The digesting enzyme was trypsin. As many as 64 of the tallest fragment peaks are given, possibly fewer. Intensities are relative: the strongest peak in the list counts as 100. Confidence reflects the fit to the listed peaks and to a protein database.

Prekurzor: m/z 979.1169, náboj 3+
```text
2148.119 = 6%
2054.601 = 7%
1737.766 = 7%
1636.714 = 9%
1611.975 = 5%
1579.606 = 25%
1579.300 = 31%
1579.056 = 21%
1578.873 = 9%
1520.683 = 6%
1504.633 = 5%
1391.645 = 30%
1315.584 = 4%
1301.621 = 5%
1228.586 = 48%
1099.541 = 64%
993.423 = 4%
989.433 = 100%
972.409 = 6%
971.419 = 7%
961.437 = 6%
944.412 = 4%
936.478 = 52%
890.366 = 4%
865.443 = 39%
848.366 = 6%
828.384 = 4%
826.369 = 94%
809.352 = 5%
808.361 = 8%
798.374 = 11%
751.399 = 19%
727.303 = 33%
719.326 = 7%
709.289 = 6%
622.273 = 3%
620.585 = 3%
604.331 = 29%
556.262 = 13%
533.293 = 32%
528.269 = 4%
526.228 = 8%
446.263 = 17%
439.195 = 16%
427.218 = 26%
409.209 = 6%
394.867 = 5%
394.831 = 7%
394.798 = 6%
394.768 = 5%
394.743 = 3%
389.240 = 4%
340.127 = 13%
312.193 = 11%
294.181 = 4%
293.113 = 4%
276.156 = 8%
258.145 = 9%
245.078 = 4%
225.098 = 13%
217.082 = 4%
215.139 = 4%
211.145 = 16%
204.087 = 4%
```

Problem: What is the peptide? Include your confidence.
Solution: SHDVSSNVYPLTDEYEYANFASGLEK
ID confidence: secure, 99%

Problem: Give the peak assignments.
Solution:
  211.145 internal PL
  215.139 internal LT
  217.082 internal TD
  225.098 b(2)
  245.078 internal DE
  258.145 y(2)-H2O
  276.156 y(2)
  293.113 internal EY
  294.181 internal PLT-H2O
  312.193 internal PLT
  340.127 b(3)
  389.240 y(3)
  427.218 internal PLTD
  439.195 b(4)
  446.263 y(4)
  526.228 b(5)
  533.293 y(5)
  556.262 internal PLTDE
  604.331 y(6)
  709.289 b(7)-H2O
  719.326 internal PLTDEY
  727.303 b(7)
  751.399 y(7)
  798.374 a(8)
  808.361 b(8)-H2O
  826.369 b(8)
  865.443 y(8)
  936.478 y(9)
  961.437 a(9)
  971.419 b(9)-H2O
  972.409 b(9)-NH3
  989.433 b(9)
  1099.541 y(10)
  1228.586 y(11)
  1391.645 y(12)
  1520.683 y(13)

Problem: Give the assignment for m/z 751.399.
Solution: The ion y(7) gives the peak at m/z 751.399; it corresponds to the last 7 residues (FASGLEK), charge 1+.